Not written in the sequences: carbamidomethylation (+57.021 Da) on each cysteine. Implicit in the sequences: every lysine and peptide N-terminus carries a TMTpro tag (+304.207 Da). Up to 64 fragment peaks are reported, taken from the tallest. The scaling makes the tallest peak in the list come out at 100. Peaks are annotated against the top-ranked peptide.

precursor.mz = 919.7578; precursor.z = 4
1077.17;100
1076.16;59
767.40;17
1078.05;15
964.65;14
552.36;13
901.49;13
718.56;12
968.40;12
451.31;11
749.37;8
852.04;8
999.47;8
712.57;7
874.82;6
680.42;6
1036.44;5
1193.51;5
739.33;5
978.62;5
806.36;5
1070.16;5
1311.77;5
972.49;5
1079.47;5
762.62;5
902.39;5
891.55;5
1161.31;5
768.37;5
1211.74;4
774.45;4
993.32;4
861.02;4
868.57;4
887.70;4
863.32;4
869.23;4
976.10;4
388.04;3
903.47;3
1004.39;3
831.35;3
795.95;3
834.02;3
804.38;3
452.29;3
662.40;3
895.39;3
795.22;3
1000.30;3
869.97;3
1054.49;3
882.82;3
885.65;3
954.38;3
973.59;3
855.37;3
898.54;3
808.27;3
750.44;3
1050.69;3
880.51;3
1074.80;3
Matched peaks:
451.31 y1
452.29 y1 isotope
552.36 y2
662.40 y3-H2O
680.42 y3
749.37 y4-H2O
767.40 y4
768.37 y4 isotope
880.51 y5
978.62 y13++
1054.49 y7
1077.17 b14++
1079.47 b7
1211.74 b17++
1311.77 b19++
Sequence: SQESLTENPSETLKPATSISSISQTK
Match confidence: 99%
Elemental formula: C139[13C]21H270N34[15N]6O56; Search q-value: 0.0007; From protein: Neurobeachin (NBEA, Q8NFP9); Species: Homo sapiens

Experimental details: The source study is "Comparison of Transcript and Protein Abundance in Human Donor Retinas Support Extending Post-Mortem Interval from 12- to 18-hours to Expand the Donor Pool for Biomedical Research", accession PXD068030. The biological material was derived from Homo sapiens. Conditions of this sample: material: retina (macular punch inferior to fovea); mixed in multiplex: post-mortem interval 12 h and 18 h, 7 donors; fraction: high pH fraction 25% acetonitrile. The sample was digested using trypsin. Instrument: Orbitrap Eclipse (fragmentation by CID). Fragment m/z values are accurate only to about 0.5.